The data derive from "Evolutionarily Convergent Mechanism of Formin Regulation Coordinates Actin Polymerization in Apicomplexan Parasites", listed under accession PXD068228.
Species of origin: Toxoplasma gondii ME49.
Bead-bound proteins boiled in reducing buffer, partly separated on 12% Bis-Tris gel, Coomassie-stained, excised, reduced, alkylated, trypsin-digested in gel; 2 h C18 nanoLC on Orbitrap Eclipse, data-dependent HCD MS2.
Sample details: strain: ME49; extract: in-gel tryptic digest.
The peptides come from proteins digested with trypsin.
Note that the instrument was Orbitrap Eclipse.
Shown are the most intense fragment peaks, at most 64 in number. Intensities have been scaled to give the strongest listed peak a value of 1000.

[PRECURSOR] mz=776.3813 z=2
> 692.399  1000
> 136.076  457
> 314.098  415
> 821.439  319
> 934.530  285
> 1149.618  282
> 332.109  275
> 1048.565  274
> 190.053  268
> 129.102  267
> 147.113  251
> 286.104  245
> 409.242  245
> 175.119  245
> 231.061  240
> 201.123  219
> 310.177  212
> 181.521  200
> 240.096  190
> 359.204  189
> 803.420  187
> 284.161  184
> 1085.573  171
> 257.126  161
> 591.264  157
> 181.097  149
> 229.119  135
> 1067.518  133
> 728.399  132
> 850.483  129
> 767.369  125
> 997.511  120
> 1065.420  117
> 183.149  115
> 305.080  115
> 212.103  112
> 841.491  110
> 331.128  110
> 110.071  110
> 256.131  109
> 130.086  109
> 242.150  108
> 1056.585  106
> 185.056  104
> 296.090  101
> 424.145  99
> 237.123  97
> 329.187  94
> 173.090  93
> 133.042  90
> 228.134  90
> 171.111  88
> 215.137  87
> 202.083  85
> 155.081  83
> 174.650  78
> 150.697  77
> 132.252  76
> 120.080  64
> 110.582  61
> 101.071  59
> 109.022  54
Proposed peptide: DDTATNLEPSVVYK, probability 99%
Calculated mass: 1550.7464 Da
Explained intensity: 49%
Backbone bonds with an ion: 10 of 13
From protein: Alveolin domain containing intermediate filament IMC10 (ALV12, A0A125YHT9)
Position in protein: 414-427
Precursor neutral mass: 1550.748 Da
Order not fixed by the main ion series: P9-V11
What each peak is: y1-H2O (129.102), y1-NH3 (130.086), imm. Y (136.076), y1 (147.113), internal NL (228.134), b2 (231.061), internal PSV (284.161), y2 (310.177), b3-H2O (314.098), b3 (332.109), y3 (409.242), y6 (692.399), precursor-H2O^2+ (767.369), y7-H2O (803.420), y7 (821.439), y8 (934.530), y9 (1048.565), y10 (1149.618)